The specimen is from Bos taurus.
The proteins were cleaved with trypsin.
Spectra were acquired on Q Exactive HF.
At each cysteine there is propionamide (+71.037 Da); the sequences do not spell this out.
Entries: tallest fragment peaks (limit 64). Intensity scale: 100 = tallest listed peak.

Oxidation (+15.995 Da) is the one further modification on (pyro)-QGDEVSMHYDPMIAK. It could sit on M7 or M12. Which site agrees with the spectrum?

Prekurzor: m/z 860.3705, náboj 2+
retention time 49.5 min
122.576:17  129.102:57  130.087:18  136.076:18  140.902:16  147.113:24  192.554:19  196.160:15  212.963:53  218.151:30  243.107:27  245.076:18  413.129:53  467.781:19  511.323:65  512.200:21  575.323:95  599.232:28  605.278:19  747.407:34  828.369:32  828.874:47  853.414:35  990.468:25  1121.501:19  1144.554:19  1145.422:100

The modification is located at M12, i.e. (pyro)-QGDEVSMHYDPM(ox)IAK. Fits M12, not M7: y5 at 575.323, y7 at 853.414 and b10 at 1145.422.

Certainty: near certain
Peak identities: 129.10: y1-H2O, 130.09: y1-NH3, 136.08: imm(Y), 147.11: y1, 218.15: y2, 245.08: internal DE, 413.13: b4, 511.32: y5-CH4SO, 512.20: b5, 575.32: y5, 599.23: b6, 828.37: precursor-CH4SO++, 828.87: precursor-CH4SO++ isotope, 853.41: y7, 990.47: y8, 1144.55: y10-CH4SO, 1145.42: b10